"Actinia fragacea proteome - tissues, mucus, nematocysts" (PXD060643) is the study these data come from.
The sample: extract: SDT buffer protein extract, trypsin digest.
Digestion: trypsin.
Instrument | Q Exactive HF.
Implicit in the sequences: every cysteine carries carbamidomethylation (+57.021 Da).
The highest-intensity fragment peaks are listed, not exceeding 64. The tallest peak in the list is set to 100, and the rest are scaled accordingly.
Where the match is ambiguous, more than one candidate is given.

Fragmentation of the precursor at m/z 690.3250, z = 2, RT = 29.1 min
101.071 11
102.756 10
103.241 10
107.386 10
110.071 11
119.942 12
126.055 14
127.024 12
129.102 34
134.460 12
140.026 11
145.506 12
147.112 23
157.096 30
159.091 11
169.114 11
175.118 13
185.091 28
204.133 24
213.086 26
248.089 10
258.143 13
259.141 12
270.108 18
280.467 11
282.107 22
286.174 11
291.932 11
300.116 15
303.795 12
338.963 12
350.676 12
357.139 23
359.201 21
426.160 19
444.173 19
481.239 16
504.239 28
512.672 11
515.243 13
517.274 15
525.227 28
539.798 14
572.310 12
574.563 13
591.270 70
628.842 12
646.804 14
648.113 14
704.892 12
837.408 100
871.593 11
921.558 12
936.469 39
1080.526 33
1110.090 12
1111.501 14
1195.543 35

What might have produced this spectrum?
SPDGSVFVSGGADGK - 99%

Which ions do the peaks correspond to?
ion	m/z
y9	837.408
y7	591.270
y10	936.469
y13	1195.543
y1-18	129.102
y12	1080.526
a2	157.096
b6-18	525.227
b2	185.091
y6	504.239
int PD	213.086
y2	204.133
y1	147.112
b4	357.139
b3-18	282.107
b5	444.173
b5-18	426.160
int PDG	270.108
b3	300.116
y14(2+)	646.804

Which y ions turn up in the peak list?
y1, y2, y6, y7, y9, y10, y12, y13 and y14.